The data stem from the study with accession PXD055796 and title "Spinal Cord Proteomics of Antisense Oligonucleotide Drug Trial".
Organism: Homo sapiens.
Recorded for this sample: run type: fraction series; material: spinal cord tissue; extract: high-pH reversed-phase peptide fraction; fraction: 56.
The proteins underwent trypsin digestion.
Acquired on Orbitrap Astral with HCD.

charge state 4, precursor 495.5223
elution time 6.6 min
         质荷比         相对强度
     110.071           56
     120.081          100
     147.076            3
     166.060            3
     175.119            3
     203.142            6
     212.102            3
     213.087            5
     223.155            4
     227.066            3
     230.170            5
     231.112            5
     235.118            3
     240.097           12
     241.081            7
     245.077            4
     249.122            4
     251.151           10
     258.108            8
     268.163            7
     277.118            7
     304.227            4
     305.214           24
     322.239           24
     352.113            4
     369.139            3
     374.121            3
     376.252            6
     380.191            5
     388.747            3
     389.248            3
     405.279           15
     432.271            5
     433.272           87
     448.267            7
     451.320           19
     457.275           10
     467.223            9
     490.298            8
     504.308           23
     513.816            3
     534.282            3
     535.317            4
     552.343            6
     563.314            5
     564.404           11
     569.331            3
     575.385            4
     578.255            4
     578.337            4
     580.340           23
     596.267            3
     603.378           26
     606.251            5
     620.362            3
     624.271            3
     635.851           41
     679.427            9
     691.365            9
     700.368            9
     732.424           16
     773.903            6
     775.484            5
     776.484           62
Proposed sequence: [TMTpro]-QFEDELHPDLK[TMTpro]
Confidence in the match: 99%
Close rivals: none
Calculated monoisotopic mass: 1978.0657 Da
Error: -2.8 ppm
Intensity explained: 71%
Cleavages seen: 10 of 10
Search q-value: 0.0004
Taxon: Homo sapiens
Order not shown by the fragments: none
Interpreted peaks: 110.07 is imm H, 120.08 is imm F, 213.09 is int PD, 223.16 is int LH-CO, 227.07 is int ED-H2O, 235.12 is int HP, 245.08 is int ED, 249.12 is int FE-CO, 251.15 is int LH, 277.12 is int FE, 305.21 is tag ion, 374.12 is int EDE, 380.19 is int ELH, 388.75 is y4²⁺, 405.28 is a1, 433.27 is b1, 448.27 is y5-H2O²⁺, 451.32 is y1, 457.28 is y5²⁺, 513.82 is y6²⁺, 552.34 is a2, 563.31 is b2-NH3, 564.40 is y2, 569.33 is y7-H2O²⁺, 578.34 is y7²⁺, 580.34 is b2, 635.85 is y8²⁺, 679.43 is y3, 691.37 is b3-H2O, 700.37 is y9²⁺, 773.90 is y10²⁺, 776.48 is y4